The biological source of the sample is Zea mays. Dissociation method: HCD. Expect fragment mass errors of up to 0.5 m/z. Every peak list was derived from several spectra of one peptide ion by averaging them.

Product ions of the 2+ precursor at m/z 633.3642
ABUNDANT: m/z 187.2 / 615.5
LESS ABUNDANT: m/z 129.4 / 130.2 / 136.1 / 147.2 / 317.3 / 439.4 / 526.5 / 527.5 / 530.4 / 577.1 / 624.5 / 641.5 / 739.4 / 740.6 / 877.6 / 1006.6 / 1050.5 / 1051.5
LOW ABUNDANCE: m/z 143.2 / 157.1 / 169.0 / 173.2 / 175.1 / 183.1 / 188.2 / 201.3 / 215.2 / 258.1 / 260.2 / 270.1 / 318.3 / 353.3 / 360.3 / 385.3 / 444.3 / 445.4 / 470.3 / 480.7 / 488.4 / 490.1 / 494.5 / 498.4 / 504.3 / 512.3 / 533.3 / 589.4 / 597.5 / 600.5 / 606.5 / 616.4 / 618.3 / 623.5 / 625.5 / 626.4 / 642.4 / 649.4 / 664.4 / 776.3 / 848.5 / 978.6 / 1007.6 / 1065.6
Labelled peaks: y1-H2O 129.4 | y1 147.2 | a2 173.2 | b2 201.3 | a3 or y2 260.2 | y3 317.3 | y8^2 439.4 | y9^2 490.1 | a5 498.4 | b5 526.5 | y5 527.5 | y11^2 577.1 | y6-H2O 623.5 | y6 641.5 | y6+i 642.4 | b7 739.4 | y7 740.6 | y8 877.6 | y9 978.6 | b10 1006.6 | b10+i 1007.6 | y10 1065.6
Suggested sequence: ISSTHVNPLGIK
Chance of being right: 99%
Chemical formula: C56H96N16O17; Calculated mass: 1264.7139 Da; Explained intensity: 41%; Bond coverage: 10 of 11; Order not shown by the fragments: P8-L9